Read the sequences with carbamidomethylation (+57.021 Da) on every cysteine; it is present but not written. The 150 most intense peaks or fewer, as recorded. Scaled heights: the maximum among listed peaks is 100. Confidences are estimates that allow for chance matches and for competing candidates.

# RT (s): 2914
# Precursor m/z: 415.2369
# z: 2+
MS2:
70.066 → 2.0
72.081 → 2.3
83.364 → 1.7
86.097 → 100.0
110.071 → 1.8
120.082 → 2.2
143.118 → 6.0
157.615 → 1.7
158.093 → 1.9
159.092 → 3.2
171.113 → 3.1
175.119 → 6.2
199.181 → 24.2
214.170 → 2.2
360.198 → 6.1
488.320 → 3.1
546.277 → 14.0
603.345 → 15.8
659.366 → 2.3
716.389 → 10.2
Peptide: LGLWNAR
Reliability: almost certain
Elemental formula: C38H60N12O9
Calculated monoisotopic mass: 828.4606 Da
Bonds covered: 5 of 6
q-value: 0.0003
Residues the ladder does not order: N5-A6
Peak assignments:
86.097,L/I immonium
546.277,y4
716.389,y6
175.119,y1
360.198,y3
143.118,a2
159.092,W immonium
171.113,b2
659.366,y5
158.093,y1-NH3

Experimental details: Organism: Microbacterium sp. The sample: strain: HG3. Proteolysis was carried out with trypsin. The mass spectrometer was Q Exactive HF.